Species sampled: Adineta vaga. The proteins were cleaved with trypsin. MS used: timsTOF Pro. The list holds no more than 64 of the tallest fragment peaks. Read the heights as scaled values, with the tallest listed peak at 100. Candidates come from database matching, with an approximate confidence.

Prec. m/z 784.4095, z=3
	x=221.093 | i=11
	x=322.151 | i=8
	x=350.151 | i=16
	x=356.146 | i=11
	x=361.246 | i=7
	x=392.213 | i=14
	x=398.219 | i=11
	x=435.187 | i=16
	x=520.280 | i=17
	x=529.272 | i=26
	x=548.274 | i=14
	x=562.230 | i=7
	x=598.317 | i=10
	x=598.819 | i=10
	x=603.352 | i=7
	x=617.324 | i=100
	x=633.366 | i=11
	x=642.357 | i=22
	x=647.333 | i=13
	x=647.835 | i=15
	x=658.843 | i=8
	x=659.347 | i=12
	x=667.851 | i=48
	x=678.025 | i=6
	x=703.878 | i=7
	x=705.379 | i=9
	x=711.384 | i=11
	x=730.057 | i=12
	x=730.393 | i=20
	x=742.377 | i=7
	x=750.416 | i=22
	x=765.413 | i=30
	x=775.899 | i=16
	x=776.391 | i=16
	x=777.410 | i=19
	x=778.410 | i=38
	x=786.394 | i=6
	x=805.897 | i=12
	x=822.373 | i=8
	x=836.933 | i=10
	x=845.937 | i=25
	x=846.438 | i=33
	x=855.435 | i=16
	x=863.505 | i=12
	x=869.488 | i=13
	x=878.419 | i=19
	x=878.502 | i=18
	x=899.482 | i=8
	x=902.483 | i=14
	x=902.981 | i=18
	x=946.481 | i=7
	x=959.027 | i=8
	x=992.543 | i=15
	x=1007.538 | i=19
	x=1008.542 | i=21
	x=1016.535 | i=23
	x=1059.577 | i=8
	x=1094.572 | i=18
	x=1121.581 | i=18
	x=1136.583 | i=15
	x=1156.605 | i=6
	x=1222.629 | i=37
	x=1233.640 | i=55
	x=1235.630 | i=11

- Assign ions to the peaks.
  y4 392.213
y5 529.272
y6 642.357
y8 869.488
y11 1156.605
y12^2 647.333
y13^2 703.878
y14^2 777.410
y15^2 845.937
y16^2 902.483
y17^2 959.027
y18^2 1016.535
y18^3 678.025
y20^2 1094.572
y20^3 730.057
b2 221.093
b4 435.187
b5 548.274
b10^2 598.317
b14^2 805.897
b15^2 855.435
y15-18^2 836.933
y18-18^2 1007.538
b15-18^2 846.438
b16-18^2 902.981
a5 520.280
p-18^3 778.410
internal-IHF 398.219
b10^2+i 598.819
y12^2+i 647.835
y20^3+i 730.393

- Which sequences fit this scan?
  YGVDLIHFIHGTEQVLHGSTK 99%
Probably co-isolated: SFTPEEISSMVLTK [z=2] - y3 361.246, y7 765.413, y8 878.502, y10 1136.583, y11 1233.640